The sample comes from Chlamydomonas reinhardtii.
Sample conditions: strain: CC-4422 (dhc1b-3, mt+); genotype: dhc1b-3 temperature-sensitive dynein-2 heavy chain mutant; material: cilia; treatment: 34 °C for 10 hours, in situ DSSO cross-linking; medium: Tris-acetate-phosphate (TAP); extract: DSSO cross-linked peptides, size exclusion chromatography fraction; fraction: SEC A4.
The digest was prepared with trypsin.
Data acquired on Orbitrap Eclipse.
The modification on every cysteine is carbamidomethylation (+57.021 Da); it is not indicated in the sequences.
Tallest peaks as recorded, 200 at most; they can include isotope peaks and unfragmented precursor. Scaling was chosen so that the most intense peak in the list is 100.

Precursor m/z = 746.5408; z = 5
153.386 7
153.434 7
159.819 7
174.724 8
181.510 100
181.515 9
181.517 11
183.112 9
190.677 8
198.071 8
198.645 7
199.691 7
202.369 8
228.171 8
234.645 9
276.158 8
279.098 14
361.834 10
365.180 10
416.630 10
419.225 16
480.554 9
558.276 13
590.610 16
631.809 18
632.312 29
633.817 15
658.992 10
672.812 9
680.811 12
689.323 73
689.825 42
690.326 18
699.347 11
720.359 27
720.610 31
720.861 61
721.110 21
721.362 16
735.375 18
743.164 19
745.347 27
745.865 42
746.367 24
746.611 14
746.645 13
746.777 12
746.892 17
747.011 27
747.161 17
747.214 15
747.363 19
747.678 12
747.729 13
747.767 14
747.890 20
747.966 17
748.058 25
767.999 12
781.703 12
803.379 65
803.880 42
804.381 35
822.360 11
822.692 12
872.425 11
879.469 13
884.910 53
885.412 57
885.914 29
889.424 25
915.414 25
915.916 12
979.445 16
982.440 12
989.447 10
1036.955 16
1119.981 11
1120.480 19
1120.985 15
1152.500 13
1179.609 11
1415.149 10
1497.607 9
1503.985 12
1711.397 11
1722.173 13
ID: VKIGMDVASSEFYTEDGMYDLDFKNQPNDGSQK (90%)
Precursor error: +0.5 ppm
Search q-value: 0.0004
Neutral mass: 3727.668 Da
Order not fixed by the main ion series: V1-K2, I3-F12, T14-G17, K24-D29, G30-K33
Fragment annotation:
m/z 228.171: b(2)
m/z 419.225: y(4)
m/z 558.276: y(10)²⁺
m/z 631.809: y(11)²⁺
m/z 680.811: y(12)-NH3²⁺
m/z 689.323: y(12)²⁺
m/z 689.825: y(12)²⁺ 13C
m/z 690.326: y(12)²⁺ 13C2
m/z 767.999: y(20)³⁺
m/z 803.379: y(14)²⁺
m/z 803.880: y(14)²⁺ 13C
m/z 804.381: y(14)²⁺ 13C2
m/z 822.360: y(21)³⁺
m/z 822.692: y(21)³⁺ 13C
m/z 884.910: y(15)²⁺
m/z 885.412: y(15)²⁺ 13C
m/z 885.914: y(15)²⁺ 13C2
m/z 915.414: b(17)²⁺
m/z 915.916: b(17)²⁺ 13C
m/z 1119.981: b(20)²⁺
m/z 1120.480: b(20)²⁺ 13C
m/z 1120.985: b(20)²⁺ 13C2